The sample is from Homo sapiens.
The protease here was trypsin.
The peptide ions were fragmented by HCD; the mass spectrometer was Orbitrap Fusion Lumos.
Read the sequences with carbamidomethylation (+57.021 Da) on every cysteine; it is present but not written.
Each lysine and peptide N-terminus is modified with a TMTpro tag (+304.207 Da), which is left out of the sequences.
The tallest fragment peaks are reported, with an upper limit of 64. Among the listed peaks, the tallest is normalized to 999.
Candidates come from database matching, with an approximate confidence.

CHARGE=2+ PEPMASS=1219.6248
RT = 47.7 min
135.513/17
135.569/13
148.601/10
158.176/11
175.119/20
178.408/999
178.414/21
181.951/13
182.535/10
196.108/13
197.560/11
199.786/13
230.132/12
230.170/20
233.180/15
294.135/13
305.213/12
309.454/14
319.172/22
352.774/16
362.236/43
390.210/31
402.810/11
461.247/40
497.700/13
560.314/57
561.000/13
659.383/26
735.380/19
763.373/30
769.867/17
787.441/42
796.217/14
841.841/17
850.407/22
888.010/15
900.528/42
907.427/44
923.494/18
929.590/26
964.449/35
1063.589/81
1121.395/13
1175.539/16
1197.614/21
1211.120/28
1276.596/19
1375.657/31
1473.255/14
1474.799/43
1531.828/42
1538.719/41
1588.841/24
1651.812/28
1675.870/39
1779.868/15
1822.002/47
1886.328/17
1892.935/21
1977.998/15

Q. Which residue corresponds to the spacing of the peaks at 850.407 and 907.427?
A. The two peaks differ by 57.020; this matches glycine (G), residue mass 57.021.

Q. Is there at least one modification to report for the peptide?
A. No modifications to list.

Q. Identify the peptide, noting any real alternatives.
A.
* GPSGCSGGPNTVYLQVVAAGSR [secure]

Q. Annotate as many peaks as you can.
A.
y1 +R 175.119
y3 +GS 319.172
y4 +A 390.210
y5 +A 461.247
y6 +V 560.314
y7 +V 659.383
y8 +Q 787.441
y9 +L 900.528
y10 +Y 1063.589
y14 1474.799
y15 +G 1531.828
y16 +G 1588.841
y17 +S 1675.870
y19 +GC 1892.935
b1 +G 362.236
b5 763.373
b6 +S 850.407
b7 +G 907.427
b8 +G 964.449
b10 +PN 1175.539
b11 +T 1276.596
b12 +V 1375.657
b13 +Y 1538.719
b14 +L 1651.812
b15 +Q 1779.868
b17 +VV 1977.998
a5 735.380
p-NH3^2 1211.120
cleaved tag 305.213

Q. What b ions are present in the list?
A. b1, b5, b6, b7, b8, b10, b11, b12, b13, b14, b15 and b17.

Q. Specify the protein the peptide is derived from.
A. Zinc phosphodiesterase ELAC protein 2 (ELAC2, Q9BQ52), residues 47 to 68.

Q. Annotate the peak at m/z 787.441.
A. The peak at m/z 787.441 comes from y8, that is, the last 8 residues (QVVAAGSR), charge 1+.